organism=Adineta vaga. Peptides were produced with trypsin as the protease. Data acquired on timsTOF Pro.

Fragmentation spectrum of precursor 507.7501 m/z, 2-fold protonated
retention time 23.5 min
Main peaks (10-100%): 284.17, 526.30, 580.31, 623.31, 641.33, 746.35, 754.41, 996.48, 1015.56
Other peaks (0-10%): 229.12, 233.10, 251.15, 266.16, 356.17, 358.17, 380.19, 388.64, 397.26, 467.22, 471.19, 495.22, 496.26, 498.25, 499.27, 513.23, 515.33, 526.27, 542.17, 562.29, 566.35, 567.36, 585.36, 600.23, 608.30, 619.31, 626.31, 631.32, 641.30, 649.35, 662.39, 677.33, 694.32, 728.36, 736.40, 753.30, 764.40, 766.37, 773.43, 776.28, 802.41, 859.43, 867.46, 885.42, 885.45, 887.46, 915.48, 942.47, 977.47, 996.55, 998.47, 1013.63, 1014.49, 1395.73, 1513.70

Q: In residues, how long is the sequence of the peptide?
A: Its length is 8 residues.

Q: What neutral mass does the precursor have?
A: It comes to 1013.486 Da, via (m/z − 1.00728) × 2.

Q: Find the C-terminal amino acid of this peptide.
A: Lysine, symbol K.

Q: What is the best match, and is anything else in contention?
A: EMIDELHK
P(correct): 99%

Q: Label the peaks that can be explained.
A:
y2	284.17
y3	397.26
y4	526.30
y5	641.33
y6	754.41
y7	885.45
y2-H2O	266.16
y5-H2O	623.31
y6-H2O	736.40
b3-H2O	356.17
b4-H2O	471.19
b5-H2O	600.23
a2	233.10
parent	1014.49
ID internal	229.12
LH internal	251.15
DELH internal	495.22

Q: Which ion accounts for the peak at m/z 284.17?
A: The ion y2 accounts for m/z 284.17: the last 2 residues (HK), charge 1+.

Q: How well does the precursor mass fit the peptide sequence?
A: The error is +0.5 ppm relative to the theoretical m/z of 507.7499.

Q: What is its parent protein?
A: Glycosyl hydrolase family 13 catalytic domain-containing protein (EDS130_LOCUS1055, A0A813N6P2, Adineta ricciae), residues 276 to 283 (not unique: other genes encoding it, 12).